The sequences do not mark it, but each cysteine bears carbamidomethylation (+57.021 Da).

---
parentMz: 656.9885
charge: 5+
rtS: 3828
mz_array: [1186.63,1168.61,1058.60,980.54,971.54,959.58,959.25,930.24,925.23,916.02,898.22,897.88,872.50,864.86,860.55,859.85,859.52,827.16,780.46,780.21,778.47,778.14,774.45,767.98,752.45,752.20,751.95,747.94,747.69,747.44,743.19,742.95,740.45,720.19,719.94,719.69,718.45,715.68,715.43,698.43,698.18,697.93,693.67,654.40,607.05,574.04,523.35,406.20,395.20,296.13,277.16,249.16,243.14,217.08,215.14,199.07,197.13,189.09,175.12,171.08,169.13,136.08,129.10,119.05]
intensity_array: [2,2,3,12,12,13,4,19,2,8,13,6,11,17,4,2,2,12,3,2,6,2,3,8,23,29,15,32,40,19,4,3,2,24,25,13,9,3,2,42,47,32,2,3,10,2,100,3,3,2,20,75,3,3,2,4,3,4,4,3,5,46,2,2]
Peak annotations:
Imm-Y 136.08
internal-PV-CO 169.13
y1+ 175.12
internal-ES-CO 189.09
internal-PV 197.13
internal-ES-H2O 199.07
internal-IE-CO 215.14
internal-ES 217.08
internal-IE 243.14
a2+ 249.16
b2+ 277.16
b3+ 406.20
y8++ 523.35
y14+++ 574.04
y15+++ 607.05
y10++ 654.40
y11++ 718.45
y18+++ 740.45
y12++ 767.98
y19+++ 778.14
y20+++ 827.16
y14++ 860.55
y21+++ 864.86
y22+++ 897.88
y22+++ isotope 898.22
y23+++ 930.24
y24+++ 959.25
y24+++ isotope 959.58
Best match: YIESPVLFLREDVGKVKFDIRYIVLLR (confidence 99%)
PTMs: none; Chemical formula: C156H250N38O39; Calculated monoisotopic mass: 3279.8747 Da; Explained intensity: 48%; From protein: Tubulin--tyrosine ligase-like protein 12 (TTLL12, Q14166)

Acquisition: Sampled organism(s): Homo sapiens. The digesting enzyme was trypsin. Fragmentation | HCD.